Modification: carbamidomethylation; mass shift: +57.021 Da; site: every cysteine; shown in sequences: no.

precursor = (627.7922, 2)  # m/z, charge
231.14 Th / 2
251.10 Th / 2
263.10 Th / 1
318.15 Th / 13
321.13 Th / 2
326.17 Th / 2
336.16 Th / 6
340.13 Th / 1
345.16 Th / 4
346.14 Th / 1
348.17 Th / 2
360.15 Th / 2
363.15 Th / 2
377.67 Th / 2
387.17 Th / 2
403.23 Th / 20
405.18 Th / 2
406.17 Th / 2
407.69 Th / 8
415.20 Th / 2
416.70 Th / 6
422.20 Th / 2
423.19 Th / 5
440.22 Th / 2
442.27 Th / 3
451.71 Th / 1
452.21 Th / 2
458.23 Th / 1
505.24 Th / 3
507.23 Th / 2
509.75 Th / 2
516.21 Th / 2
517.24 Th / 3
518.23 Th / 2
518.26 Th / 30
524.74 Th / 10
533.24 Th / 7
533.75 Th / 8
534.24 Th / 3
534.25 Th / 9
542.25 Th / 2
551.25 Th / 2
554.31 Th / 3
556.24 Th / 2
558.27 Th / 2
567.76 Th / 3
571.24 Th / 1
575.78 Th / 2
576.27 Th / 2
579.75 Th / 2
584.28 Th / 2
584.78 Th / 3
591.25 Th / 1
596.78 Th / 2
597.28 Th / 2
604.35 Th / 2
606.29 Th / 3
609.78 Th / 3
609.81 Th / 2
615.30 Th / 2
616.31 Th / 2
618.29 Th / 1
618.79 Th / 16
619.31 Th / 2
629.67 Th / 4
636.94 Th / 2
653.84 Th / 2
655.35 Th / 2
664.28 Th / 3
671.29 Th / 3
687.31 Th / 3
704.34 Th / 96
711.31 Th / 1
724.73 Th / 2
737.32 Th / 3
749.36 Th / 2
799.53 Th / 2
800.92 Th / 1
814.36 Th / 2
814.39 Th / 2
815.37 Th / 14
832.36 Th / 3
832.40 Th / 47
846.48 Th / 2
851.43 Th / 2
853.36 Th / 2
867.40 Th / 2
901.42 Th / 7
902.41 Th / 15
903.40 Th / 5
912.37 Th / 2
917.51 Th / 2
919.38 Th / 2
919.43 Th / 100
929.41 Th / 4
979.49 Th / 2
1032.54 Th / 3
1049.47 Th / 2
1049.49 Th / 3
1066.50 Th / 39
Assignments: 403.23 [y3 +LDR], 518.26 [y4 +D], 704.34 [y5 +W], 832.40 [y6 +Q], 416.70 [y6 2+], 919.43 [y7 +S], 1066.50 [y8 +F], 533.75 [y8 2+], 584.28 [y9 2+ +T], 336.16 [b3 +STF], 423.19 [b4 +S], 551.25 [b5 +Q], 737.32 [b6 +W], 687.31 [y5-NH3], 814.39 [y6-H2O], 815.37 [y6-NH3], 407.69 [y6-H2O 2+], 901.42 [y7-H2O], 902.41 [y7-NH3], 1049.47 [y8-NH3], 524.74 [y8-H2O 2+], 318.15 [b3-H2O], 405.18 [b4-H2O], 533.24 [b5-H2O], 618.79 [parent-H2O 2+], 415.20 [WDL internal], 534.25 [y8 2+ iso1]
Call: STFSQWDLDR - 99%
Molecular formula: C55H79N15O19
Calculated mass: 1253.5677 Da
Mass error: +1.7 ppm
Bond coverage: 7 of 9
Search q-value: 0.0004
Observed mass: 1253.570 Da
Order not fixed by the main ion series: L8-R10

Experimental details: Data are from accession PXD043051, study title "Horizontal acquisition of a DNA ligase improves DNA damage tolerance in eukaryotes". Sample species: Adineta vaga. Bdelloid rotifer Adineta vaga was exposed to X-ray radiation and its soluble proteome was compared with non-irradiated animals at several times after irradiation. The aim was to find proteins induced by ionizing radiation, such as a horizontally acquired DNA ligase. Experimental condition: material: whole animal soluble protein extract. The digest was prepared with trypsin. Run on timsTOF Pro.